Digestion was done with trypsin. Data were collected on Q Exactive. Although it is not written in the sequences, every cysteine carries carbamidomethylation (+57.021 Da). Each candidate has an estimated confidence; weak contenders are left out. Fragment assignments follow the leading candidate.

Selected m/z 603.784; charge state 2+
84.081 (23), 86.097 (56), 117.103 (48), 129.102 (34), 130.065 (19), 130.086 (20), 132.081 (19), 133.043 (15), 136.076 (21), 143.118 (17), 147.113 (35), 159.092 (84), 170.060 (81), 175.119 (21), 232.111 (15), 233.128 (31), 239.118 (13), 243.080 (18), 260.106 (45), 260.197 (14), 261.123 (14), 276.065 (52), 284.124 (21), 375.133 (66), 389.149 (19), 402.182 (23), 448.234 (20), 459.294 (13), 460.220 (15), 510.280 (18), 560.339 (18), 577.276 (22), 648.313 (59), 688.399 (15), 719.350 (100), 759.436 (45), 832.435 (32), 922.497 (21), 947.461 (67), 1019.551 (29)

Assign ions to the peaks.
719.350 y6; 947.461 y8; 375.133 b3; 648.313 y5; 86.097 immonium L/I; 260.106 b2; 832.435 y7; 577.276 y4; 175.119 y1; 448.234 y3; 389.149 int. CDI; 133.043 immonium C(cam); 232.111 a2

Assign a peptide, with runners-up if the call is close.
VCDIAAELCR, 99%

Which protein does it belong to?
Importin-5 (kpnb3, A0A8C4IUE8), residues 105 to 114.

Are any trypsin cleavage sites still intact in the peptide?
Missed cleavages: none.

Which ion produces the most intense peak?
m/z 719.350, ion y6, the last 6 residues (AAELCR), charge 1+.

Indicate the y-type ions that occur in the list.
y1, y3, y4, y5, y6, y7 and y8.